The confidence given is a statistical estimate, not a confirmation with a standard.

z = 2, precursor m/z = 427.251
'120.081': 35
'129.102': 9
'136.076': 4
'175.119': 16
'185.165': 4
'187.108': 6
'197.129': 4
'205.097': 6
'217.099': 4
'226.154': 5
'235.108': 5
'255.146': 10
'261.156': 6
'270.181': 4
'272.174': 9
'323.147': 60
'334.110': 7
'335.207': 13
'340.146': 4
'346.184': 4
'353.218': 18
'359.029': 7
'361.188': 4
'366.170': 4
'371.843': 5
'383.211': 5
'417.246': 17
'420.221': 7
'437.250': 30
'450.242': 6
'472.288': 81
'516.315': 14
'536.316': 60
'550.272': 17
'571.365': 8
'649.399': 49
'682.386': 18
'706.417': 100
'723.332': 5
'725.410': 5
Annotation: 175.119 y1 +R, 437.250 y3 +YV, 536.316 y4 +V, 649.399 y5 +L, 706.417 y6 +G, 205.097 b2 +FG, 417.246 b4 +LV, 420.221 y3-NH3, 270.181 internal GLV, 120.081 imm. F, 136.076 imm. Y
Matches:
1. FGLVYVR | 99%
Calculated monoisotopic mass: 852.4858 Da; Intensity explained: 48%; Bond coverage: 5 of 6; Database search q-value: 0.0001; Protein: Intron-binding protein aquarius (CHLRE_06g300750v5, A0A2K3DR41); Location: 941-947

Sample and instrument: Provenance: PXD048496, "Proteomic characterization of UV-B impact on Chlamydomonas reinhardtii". organism=Chlamydomonas reinhardtii. Experimental condition: material: cells, membrane-enriched pellet; treatment: control (UV-B blocked); time: 16 h; medium: High Salt Medium. Protein cleavage by trypsin. Source instrument: Q Exactive HF.